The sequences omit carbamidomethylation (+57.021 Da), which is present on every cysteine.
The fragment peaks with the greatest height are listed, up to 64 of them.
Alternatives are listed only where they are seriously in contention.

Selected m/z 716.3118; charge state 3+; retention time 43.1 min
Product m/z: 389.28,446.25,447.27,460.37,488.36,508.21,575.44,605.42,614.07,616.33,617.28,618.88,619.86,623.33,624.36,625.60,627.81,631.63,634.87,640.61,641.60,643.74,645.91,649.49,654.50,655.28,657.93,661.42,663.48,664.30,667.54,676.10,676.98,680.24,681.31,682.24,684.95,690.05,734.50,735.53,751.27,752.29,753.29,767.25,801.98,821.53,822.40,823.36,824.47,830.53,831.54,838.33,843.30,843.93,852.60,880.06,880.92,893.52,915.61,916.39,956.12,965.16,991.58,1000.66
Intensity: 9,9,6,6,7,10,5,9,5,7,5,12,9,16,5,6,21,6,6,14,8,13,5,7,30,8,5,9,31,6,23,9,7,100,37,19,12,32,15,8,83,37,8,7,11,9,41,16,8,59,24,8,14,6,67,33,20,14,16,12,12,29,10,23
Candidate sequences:
1. FGLAVGGHN[Deamidated]GNGGDAAAGDDSMR - tentative, 50%
2. FGLAVGGHNGN[Deamidated]GGDAAAGDDSMR - tentative, 40%
These differ only in where the modification sits.
Neutral mass: 2145.914 Da
Assigned peaks (best match): y4 = 508.21; y5 = 623.33; y6 = 680.24; y7 = 751.27; y8 = 822.40; y17 2+ = 801.98; y18 2+ = 830.53; y19 2+ = 880.06; y20 2+ = 915.61; y22 2+ = 1000.66; y22 3+ = 667.54; b4 = 389.28; b5 = 488.36; b14 2+ = 627.81; b15 2+ = 663.48; b17 2+ = 734.50; b15-H2O 2+ = 654.50; b16-H2O 2+ = 690.05; y13 2+ or b14-H2O 2+ = 618.88; y9 or b10-H2O = 893.52; y5 isotope = 624.36; y6 isotope = 681.31; y7 isotope = 752.29; y8 isotope = 823.36

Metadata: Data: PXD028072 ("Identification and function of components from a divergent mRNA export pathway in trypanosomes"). The sample was prepared from Trypanosoma cruzi Dm28c. Conditions of this sample: strain: Dm28c; treatment: pull-down bait TcSub2. Proteins were subjected to digestion with trypsin. The peptides were measured on LTQ Orbitrap XL ETD. Expect fragment mass errors of up to 0.5 m/z.